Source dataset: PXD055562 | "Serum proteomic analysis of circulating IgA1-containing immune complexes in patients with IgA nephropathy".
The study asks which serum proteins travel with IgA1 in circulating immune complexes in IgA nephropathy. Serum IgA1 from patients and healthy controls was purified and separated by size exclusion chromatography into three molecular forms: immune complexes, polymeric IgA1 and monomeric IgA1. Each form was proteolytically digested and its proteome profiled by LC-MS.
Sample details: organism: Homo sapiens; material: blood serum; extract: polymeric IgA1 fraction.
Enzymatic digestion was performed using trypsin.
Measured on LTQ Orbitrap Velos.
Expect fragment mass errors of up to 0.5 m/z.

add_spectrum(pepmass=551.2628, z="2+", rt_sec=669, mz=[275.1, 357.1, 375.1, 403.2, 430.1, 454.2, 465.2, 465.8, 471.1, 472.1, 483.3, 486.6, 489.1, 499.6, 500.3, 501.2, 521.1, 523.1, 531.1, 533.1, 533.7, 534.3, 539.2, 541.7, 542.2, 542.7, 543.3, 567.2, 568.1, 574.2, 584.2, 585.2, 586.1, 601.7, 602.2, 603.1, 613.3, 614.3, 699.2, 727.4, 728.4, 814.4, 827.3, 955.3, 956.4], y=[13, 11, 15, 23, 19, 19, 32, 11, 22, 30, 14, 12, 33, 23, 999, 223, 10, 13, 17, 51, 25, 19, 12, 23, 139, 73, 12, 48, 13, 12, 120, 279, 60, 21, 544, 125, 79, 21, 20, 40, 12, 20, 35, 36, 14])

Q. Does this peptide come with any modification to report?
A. Negative.

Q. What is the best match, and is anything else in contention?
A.
#1 GDDSNIPGAQK 0.99

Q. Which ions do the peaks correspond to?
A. 403.2 = y4, 465.2 = y9 2+, 471.1 = b5-H2O, 472.1 = b5-NH3, 489.1 = b5, 500.3 = y5, 501.2 = y5 M+1, 542.2 = precursor-H2O 2+, 584.2 = b6-H2O, 585.2 = b6-NH3, 586.1 = b6-NH3 M+1, 602.2 = b6, 603.1 = b6 M+1, 613.3 = y6, 614.3 = y6 M+1, 699.2 = b7, 727.4 = y7, 728.4 = y7 M+1, 814.4 = y8, 827.3 = b9, 955.3 = b10, 956.4 = b10 M+1

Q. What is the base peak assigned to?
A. At m/z 500.3 the ion is y5, which denotes the last 5 residues (PGAQK), charge 1+.

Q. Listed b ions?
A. b5, b6, b7, b9 and b10.

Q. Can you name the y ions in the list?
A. y4, y5, y6, y7, y8 and y9.

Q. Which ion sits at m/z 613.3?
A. Ion y6 is the peak at m/z 613.3: the last 6 residues (IPGAQK), charge 1+.